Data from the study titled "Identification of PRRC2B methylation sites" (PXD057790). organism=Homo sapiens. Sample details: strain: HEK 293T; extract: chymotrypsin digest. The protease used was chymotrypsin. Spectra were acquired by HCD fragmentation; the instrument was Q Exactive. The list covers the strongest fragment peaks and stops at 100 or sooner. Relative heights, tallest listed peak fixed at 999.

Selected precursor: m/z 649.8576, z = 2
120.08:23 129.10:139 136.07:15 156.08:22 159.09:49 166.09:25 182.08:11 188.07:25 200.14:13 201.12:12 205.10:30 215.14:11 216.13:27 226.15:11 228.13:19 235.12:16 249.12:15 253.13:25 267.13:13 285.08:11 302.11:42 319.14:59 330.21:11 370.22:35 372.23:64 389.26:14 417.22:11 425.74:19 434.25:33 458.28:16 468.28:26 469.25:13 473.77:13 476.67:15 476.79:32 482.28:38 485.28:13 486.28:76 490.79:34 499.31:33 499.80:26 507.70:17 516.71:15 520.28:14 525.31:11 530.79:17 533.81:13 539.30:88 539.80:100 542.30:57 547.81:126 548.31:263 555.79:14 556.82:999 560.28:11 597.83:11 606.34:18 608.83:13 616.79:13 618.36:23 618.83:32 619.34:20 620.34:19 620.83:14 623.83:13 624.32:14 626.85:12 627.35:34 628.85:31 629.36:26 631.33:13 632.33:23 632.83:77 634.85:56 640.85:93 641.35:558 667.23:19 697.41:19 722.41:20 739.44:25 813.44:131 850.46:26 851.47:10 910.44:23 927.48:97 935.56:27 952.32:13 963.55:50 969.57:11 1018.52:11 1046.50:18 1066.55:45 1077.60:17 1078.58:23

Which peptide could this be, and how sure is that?
SKRNPRQINW
Assignment confidence: 99%

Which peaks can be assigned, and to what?
W immonium 159.09
internal IN-CO 200.14
y1+ 205.10
b2+ 216.13
internal IN 228.13
y2-NH3+ 302.11
y2+ 319.14
b6++ 370.22
b3+ 372.23
b7-NH3++ 425.74
b7++ 434.25
a4+ 458.28
b4-NH3+ 469.25
b8-NH3++ 482.28
b4+ 486.28
b8++ 490.79
b9-NH3++ 539.30
b9-NH3++ iso1 539.80
y8++ 542.30
b9++ 547.81
y4+ 560.28
y9-NH3++ 597.83
y9++ 606.34
p-H2O++ 640.85
p-NH3++ 641.35
b6-NH3+ 722.41
b6+ 739.44
y6+ 813.44
b7-NH3+ 850.46
y7-NH3+ 910.44
y7+ 927.48
b8-NH3+ 963.55
y8-NH3+ 1066.55
b9-NH3+ 1077.60

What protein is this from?
Large ribosomal subunit protein eL24 (RPL24, P83731), residues 42 to 51.

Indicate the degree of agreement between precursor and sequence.
Calculation gives m/z 649.8575, hence an error of +0.2 ppm.

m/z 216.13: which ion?
Assignment for m/z 216.13: b2+, i.e. the first 2 residues (SK), charge 1+.

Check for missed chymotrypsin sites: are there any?
The peptide contains none.